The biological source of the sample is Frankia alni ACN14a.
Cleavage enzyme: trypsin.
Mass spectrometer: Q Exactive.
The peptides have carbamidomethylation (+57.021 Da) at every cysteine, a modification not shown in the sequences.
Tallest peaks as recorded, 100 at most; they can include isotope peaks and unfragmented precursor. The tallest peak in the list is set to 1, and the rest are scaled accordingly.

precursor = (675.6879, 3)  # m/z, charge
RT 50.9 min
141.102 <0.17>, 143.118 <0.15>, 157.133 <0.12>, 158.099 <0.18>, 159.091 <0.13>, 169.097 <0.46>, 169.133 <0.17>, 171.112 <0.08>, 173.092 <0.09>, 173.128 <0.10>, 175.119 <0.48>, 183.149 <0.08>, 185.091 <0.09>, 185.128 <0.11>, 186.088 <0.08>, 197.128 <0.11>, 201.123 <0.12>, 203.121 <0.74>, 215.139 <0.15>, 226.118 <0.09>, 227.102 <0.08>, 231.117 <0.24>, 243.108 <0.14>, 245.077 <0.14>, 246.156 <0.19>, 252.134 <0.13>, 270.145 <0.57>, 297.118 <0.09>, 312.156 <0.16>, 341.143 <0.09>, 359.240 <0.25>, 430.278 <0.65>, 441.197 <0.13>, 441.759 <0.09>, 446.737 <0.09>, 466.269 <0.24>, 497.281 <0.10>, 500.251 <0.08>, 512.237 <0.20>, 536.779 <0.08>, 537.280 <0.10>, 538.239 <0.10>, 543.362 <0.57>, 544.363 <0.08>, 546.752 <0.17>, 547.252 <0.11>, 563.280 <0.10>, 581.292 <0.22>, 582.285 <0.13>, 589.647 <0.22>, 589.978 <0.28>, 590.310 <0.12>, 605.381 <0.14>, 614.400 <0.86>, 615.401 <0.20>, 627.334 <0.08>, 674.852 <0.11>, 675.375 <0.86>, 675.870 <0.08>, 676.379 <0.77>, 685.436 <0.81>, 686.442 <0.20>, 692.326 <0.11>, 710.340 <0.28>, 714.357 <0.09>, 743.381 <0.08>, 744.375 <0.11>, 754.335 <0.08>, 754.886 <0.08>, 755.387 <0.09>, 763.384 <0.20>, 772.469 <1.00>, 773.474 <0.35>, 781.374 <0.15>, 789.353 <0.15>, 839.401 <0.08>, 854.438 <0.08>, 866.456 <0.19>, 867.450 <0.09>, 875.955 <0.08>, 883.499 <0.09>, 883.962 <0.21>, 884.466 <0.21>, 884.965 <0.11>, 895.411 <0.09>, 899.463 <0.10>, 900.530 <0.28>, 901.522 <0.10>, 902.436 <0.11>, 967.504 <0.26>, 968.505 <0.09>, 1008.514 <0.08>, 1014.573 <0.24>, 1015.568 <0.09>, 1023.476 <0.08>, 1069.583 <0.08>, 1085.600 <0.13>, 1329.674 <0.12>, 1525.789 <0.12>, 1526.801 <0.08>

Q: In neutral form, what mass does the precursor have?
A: A neutral mass of 2024.042 Da follows from (m/z − 1.00728) × 3.

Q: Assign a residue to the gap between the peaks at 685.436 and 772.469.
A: The gap amounts to 87.033; the matching residue is serine (S) at residue mass 87.032.

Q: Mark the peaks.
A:
  175.119 y1
  246.156 y2
  359.240 y3
  430.278 y4
  543.362 y5
  614.400 y6
  685.436 y7
  772.469 y8
  900.530 y9
  1014.573 y10
  1085.600 y11
  1329.674 y13
  1525.789 y15
  231.117 b2
  500.251 b5
  883.499 y9-NH3
  441.759 y9-H2O^2
  754.886 y15-NH3^2
  203.121 a2
  141.102 int PA-CO
  157.133 int AL-CO
  169.097 int PA
  169.133 int VP-CO
  173.092 int AT
  185.128 int AL
  186.088 int AN
  197.128 int VP
  243.108 int NQ
  245.077 int DE
  252.134 int PAT-H2O
  270.145 int PAT
  312.156 int PVD
  441.197 int PVDE
  466.269 int PATPV
  512.237 int PVDEA
  581.292 int PATPVD
  544.363 y5 M+1
  615.401 y6 M+1
  686.442 y7 M+1
  755.387 y15-NH3^2 M+1
  773.474 y8 M+1
  1015.568 y10 M+1
  1526.801 y15 M+1

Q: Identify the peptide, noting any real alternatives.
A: MVPATPVDEANQSAALALAR
Confidence: 99%